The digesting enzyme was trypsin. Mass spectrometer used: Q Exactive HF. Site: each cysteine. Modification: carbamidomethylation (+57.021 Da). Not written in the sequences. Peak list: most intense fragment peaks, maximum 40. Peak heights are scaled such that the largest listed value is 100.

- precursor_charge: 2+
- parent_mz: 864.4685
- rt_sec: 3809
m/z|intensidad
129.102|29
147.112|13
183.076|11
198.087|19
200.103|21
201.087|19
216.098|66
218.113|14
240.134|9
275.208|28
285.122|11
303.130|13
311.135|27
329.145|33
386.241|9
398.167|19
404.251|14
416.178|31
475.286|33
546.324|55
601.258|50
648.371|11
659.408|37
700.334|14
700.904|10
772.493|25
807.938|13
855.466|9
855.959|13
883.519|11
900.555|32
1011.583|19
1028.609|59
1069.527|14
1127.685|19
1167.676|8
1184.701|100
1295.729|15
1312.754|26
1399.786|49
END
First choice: [Acetyl]-ASQSQGVQQLLAAEKK
Assignment confidence: 99%
Elemental formula: C73H126N22O26; Precursor mass error: +0.6 ppm; Explained intensity: 93%; Backbone bonds with an ion: 15 of 15; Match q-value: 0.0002; Residues the ladder does not order: none
Explained peaks: 147.112 is y1+; 275.208 is y2+; 404.251 is y3+; 475.286 is y4+; 546.324 is y5+; 659.408 is y6+; 772.493 is y7+; 900.555 is y8+; 1028.609 is y9+; 1127.685 is y10+; 1184.701 is y11+; 1312.754 is y12+; 1399.786 is y13+; 807.938 is y15++; 201.087 is b2+; 329.145 is b3+; 416.178 is b4+; 601.258 is b6+; 1069.527 is b10+; 129.102 is y1-H2O+; 386.241 is y3-H2O+; 883.519 is y8-NH3+; 1011.583 is y9-NH3+; 1167.676 is y11-NH3+; 1295.729 is y12-NH3+; 648.371 is y12-NH3++; 183.076 is b2-H2O+; 311.135 is b3-H2O+; 398.167 is b4-H2O+; 855.466 is prec-H2O++; 855.959 is prec-NH3++; 198.087 is int. SQ-H2O; 216.098 is int. SQ; 285.122 is int. SQS-H2O; 303.130 is int. SQS